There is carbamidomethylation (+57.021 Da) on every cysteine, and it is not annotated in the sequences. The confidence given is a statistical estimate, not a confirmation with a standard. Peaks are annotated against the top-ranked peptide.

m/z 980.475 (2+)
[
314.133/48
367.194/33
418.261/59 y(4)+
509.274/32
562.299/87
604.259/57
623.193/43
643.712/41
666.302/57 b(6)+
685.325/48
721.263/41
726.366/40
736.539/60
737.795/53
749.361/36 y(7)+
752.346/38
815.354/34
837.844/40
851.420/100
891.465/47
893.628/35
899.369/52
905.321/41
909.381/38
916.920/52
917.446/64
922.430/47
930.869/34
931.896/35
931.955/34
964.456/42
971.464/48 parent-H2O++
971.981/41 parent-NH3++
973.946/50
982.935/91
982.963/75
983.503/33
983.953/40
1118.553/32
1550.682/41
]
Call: KSTGYETLMVTSEDGITK (tentative, 60%); alternatively WPVSYSDRKSYESLSR (speculative, 10%)
The evidence is split between these peptides.

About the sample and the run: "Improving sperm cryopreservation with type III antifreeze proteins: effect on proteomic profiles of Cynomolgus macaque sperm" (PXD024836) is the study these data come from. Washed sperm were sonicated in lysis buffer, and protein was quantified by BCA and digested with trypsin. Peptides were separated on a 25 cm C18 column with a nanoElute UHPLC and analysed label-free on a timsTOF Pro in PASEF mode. Experimental condition: organism: Macaca fascicularis; material: sperm. Proteolysis was carried out with trypsin. Note that the instrument was timsTOF Pro.